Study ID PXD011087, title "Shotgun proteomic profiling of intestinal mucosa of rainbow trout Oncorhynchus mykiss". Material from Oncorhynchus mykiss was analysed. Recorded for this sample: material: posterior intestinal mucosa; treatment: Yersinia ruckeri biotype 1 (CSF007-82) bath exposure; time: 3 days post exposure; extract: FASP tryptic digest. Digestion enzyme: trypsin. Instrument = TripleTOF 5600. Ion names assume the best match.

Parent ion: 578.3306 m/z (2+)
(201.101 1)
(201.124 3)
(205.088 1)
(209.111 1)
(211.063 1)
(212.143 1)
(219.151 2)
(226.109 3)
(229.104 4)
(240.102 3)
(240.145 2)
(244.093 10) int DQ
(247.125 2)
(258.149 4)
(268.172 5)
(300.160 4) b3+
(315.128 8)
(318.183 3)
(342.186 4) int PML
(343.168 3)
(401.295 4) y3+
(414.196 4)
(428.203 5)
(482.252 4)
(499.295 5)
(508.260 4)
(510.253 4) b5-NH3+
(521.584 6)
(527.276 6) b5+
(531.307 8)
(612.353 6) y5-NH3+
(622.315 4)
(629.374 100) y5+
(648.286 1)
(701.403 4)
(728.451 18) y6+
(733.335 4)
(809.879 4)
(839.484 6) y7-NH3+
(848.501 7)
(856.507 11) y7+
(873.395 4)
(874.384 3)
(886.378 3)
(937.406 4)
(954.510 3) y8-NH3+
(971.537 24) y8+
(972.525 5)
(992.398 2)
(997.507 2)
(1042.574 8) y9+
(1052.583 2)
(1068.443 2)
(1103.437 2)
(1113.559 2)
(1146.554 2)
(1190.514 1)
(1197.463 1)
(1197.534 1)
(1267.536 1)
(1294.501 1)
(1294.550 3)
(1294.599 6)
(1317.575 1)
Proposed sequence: LADQVPMLIR (0.99)
Chemical formula: C51H90N14O14S
Calculated mass: 1154.6482 Da
Precursor error: -1.3 ppm
Matched intensity: 57%
Bonds covered: 6 of 9
Measured neutral mass: 1154.647 Da